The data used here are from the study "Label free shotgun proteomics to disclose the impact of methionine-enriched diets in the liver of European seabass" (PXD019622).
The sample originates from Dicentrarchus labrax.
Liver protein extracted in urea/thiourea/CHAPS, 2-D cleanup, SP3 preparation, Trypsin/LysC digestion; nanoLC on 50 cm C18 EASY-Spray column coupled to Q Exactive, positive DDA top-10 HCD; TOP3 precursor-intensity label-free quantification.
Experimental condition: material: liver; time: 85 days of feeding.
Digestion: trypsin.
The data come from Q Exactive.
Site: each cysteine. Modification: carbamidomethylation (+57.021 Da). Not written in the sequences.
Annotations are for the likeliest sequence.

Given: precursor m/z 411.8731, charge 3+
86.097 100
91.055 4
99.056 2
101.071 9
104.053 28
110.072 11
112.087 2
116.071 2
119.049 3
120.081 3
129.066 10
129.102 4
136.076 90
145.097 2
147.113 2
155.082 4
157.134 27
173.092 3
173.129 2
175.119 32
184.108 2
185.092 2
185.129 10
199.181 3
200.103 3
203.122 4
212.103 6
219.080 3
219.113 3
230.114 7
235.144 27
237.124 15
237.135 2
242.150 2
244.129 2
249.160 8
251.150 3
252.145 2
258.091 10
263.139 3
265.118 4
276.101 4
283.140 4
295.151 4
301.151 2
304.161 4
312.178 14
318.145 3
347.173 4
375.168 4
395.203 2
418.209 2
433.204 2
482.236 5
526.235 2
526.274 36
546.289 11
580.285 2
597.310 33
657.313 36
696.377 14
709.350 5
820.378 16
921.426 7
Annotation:
  175.119 y1 +R
  312.178 y2 +H
  526.274 y4 +DV
  657.313 y5 +M
  820.378 y6 +Y
  921.426 y7 +T
  185.129 b2 +LA
  242.150 b3 +G
  295.151 y2-NH3
  157.134 a2
  101.071 int(AG-CO)
  129.066 int(AG)
  145.097 int(AT-CO)
  155.082 int(AT-H2O)
  173.092 int(AT)
  200.103 int(AGA)
  212.103 int(GAT-H2O)
  230.114 int(GAT)
  237.124 int(TY-CO)
  237.135 int(VH)
  265.118 int(TY)
  301.151 int(AGAT)
  86.097 immonium L/I
  104.053 immonium M
  110.072 immonium H
  112.087 immonium R-NH3
  136.076 immonium Y
Proposed peptide: LAGATYMDVHR
ID confidence: very strong, 98%
Next best: n/a
Molecular formula: C53H84N16O16S
Monoisotopic mass: 1232.5972 Da
Intensity explained: 71%
Bond coverage: 8 of 10
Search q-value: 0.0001
Source protein: Probable imidazolonepropionase (amdhd1, A0A8P4KDE5)
Protein positions: 104-114
Organism: Dicentrarchus labrax
Observed mass: 1232.597 Da
Stretches of unproven order: L1-A2, D8-V9